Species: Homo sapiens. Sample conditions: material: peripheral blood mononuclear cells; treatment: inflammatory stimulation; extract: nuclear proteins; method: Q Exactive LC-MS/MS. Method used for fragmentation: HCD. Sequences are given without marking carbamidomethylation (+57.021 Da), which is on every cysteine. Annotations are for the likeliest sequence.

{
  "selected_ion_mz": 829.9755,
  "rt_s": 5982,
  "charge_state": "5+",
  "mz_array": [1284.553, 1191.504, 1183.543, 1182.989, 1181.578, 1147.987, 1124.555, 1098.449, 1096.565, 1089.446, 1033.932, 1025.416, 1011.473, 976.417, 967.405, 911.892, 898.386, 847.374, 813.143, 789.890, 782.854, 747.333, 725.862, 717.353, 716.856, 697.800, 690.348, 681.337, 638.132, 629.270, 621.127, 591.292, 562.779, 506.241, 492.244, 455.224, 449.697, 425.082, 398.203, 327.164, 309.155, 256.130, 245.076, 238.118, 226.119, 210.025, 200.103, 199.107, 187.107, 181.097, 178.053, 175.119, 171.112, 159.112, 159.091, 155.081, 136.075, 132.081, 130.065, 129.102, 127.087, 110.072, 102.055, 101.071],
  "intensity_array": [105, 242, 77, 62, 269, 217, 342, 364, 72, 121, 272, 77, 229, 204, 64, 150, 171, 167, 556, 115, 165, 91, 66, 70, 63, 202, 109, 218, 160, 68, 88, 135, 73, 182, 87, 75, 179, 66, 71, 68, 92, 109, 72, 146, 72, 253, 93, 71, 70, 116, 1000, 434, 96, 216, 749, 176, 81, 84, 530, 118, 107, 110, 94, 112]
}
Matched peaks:
  175.119 y1+ +R
  238.118 y5+++
  629.270 y9++
  697.800 y10++ +H
  747.333 y11++ +V
  782.854 y12++ +A
  847.374 y13++ +E
  911.892 y14++ +E
  976.417 y15++ +E
  1033.932 y16++ +D
  1098.449 y17++ +E
  1147.987 y18++ +V
  1191.504 y19++ +S
  1284.553 y20++ +W
  155.081 b2+ +PG
  226.119 b3+ +A
  898.386 b8+
  449.697 b8++
  1011.473 b9+ +L
  506.241 b9++
  1124.555 b10+ +L
  562.779 b10++
  1181.578 b11+ +G
  591.292 b11++
  690.348 b13++ +PT
  725.862 b14++ +A
  789.890 b15++ +Q
  967.405 y15-H2O++
  1025.416 y16-NH3++
  1089.446 y17-H2O++
  1182.989 y19-NH3++
  681.337 b13-H2O++
  716.856 b14-H2O++
  717.353 b14-NH3++
  127.087 a2+
  1096.565 a10+
  159.112 int. SV-CO
  171.112 int. LG
  181.097 int. PT-H2O
  187.107 int. SV
  199.107 int. PT
  200.103 int. AQ
  245.076 int. ED
  256.130 int. GPT
  327.164 int. GPTA
  398.203 int. PTAQ
  101.071 Imm-Q
  102.055 Imm-E
  110.072 Imm-H
  159.091 Imm-W
Possible sequences:
* PGAEEREELLGPTAQWSVEDEEEAVHEQCQHERDR: 0.99
Elemental formula: C171H261N53O66S
Calculated monoisotopic mass: 4144.8417 Da
Mass error: -0.1 ppm
Cleavages seen: 22 of 34
Protein: Lymphocyte-specific protein 1 (LSP1, P33241)
Species: Homo sapiens
Observed mass: 4144.841 Da